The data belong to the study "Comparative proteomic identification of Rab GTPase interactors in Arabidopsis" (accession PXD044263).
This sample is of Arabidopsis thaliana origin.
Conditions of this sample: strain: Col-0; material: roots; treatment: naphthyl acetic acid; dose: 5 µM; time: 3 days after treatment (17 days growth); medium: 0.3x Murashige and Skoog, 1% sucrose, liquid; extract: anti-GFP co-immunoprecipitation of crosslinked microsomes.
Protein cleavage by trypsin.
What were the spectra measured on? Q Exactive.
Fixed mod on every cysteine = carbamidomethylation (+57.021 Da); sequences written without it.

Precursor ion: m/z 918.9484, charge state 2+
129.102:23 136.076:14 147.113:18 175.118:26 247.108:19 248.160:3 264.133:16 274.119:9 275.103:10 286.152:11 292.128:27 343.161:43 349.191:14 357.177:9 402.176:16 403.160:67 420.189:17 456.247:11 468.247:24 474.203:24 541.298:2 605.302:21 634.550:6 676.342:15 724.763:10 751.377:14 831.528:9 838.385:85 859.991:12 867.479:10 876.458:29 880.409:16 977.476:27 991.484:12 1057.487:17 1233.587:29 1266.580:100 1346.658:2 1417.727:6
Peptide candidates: {"QYQALGGGAN[Deamidated]TVAHGYTK": "near certain, 99%"}
Molecular formula: C80H121N23O27 | Matched intensity: 46% | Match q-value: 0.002 | Protein: Aquaporin PIP1-1 (PIP1-1, P61837) | Position in protein: 157-174 | Residues whose order the peaks leave open: Q1-Y2, G6-A9, T11-V12, G15-Y16
Peak labels:
129.102 23 y1-H2O+
136.076 14 imm(Y)
147.113 18 y1+
175.118 26 n/a
247.108 19 n/a
248.160 3 y2+
264.133 16 a2+
274.119 9 b2-H2O+
275.103 10 b2-NH3+
286.152 11 n/a
292.128 27 b2+
343.161 43 n/a
349.191 14 n/a
357.177 9 n/a
402.176 16 b3-H2O+
403.160 67 b3-NH3+
420.189 17 b3+
456.247 11 n/a
468.247 24 y4+
474.203 24 b4-NH3+
541.298 2 n/a
605.302 21 y5+
634.550 6 n/a
676.342 15 y6+
724.763 10 n/a
751.377 14 n/a
831.528 9 n/a
838.385 85 n/a
859.991 12 n/a
867.479 10 n/a
876.458 29 y8+
880.409 16 n/a
977.476 27 n/a
991.484 12 y9+
1057.487 17 n/a
1233.587 29 y13+
1266.580 100 n/a
1346.658 2 y14+
1417.727 6 n/a